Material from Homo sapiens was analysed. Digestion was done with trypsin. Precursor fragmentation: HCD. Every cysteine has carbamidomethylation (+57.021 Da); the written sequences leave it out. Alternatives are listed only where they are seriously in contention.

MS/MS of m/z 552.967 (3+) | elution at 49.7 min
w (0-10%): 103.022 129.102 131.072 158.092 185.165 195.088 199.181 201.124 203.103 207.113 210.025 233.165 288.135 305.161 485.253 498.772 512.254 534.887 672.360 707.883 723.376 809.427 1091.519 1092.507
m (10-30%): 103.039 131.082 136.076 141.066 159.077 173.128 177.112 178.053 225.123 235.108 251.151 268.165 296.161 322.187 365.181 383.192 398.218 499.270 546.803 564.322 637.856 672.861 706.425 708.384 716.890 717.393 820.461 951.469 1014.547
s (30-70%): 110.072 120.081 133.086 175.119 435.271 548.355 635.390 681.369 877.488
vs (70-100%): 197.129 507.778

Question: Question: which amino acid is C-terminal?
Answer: Residue: arginine (R).

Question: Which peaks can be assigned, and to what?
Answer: 175.119 y1 +R; 322.187 y2 +F; 435.271 y3 +L; 548.355 y4 +L; 635.390 y5 +S; 706.425 y6 +A; 820.461 y7 +N; 877.488 y8 +G; 1014.547 y9 +H; 507.778 y9++; 564.322 y10++ +L; 637.856 y11++ +F; 681.369 y12++ +S; 716.890 y13++ +A; 225.123 b2 +(pyro)-QL; 296.161 b3 +A; 383.192 b4 +S; 951.469 b9; 158.092 y1-NH3; 305.161 y2-NH3; 498.772 y9-H2O++; 499.270 y9-NH3++; 672.360 y12-H2O++; 672.861 y12-NH3++; 707.883 y13-H2O++; 207.113 b2-H2O; 365.181 b4-H2O; 512.254 b5-H2O; 1091.519 b11-H2O; 1092.507 b11-NH3; 197.129 a2; 268.165 a3; 131.082 int. AS-CO; 141.066 int. AS-H2O; 159.077 int. AS; 173.128 int. SL-CO; 195.088 int. HG; 201.124 int. SL; 235.108 int. SF; 251.151 int. LH; 398.218 int. FLH; 485.253 int. SFLH; 110.072 immonium H; 120.081 immonium F; 708.384 y13-H2O++ isotope; 717.393 y13++ isotope

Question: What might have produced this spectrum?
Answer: (pyro)-QLASFLHGNASLLFR
How sure: very high, 99%
Close rivals: none

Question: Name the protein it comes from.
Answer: Breast cancer anti-estrogen resistance protein 1 (BCAR1, P56945), residues 592 to 606.